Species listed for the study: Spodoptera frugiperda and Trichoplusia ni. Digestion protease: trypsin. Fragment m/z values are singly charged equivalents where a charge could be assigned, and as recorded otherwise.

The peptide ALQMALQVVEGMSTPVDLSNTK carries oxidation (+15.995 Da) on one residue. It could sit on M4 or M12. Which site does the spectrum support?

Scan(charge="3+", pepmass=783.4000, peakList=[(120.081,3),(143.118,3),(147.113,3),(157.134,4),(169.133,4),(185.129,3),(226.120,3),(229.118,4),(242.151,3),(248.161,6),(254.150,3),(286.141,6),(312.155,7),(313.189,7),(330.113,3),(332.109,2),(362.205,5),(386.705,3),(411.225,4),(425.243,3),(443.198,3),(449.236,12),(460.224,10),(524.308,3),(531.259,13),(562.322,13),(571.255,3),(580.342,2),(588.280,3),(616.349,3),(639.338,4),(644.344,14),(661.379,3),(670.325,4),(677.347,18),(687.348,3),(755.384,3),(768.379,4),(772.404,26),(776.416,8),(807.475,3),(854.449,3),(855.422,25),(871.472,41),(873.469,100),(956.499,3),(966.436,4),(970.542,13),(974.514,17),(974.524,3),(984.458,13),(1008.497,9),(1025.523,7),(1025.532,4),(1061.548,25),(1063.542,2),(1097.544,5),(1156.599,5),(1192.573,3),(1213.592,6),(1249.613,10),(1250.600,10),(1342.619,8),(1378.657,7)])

It is on M4, making the peptide ALQM[+15.9949]ALQVVEGMSTPVDLSNTK. The observation of b6 at 644.344, b7 at 772.404 and b8 at 871.472 is consistent with M4 and inconsistent with M12.

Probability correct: 99%
Interpreted peaks: y1 at 147.113; a2 at 157.134; b2 at 185.129; int. VE at 229.118; int. LQ at 242.151; y2 at 248.161; int. VEG at 286.141; int. PVD at 312.155; b3 at 313.189; y3 at 362.205; int. PVDL at 425.243; b4-NH3 at 443.198; y4 at 449.236; b4 at 460.224; b5 at 531.259; y5 at 562.322; b6-CH4SO at 580.342; y11-NH3++ at 588.280; a6 at 616.349; b6 at 644.344; y6 at 677.347; b7-NH3 at 755.384; b7 at 772.404; y7 at 776.416; b8-CH4SO at 807.475; b8-NH3 at 854.449; b8 at 871.472; y8 at 873.469; y9-H2O at 956.499; b9 at 970.542; y9 at 974.514; y10 at 1061.548; b11 at 1156.599; y12 at 1249.613; y13 at 1378.657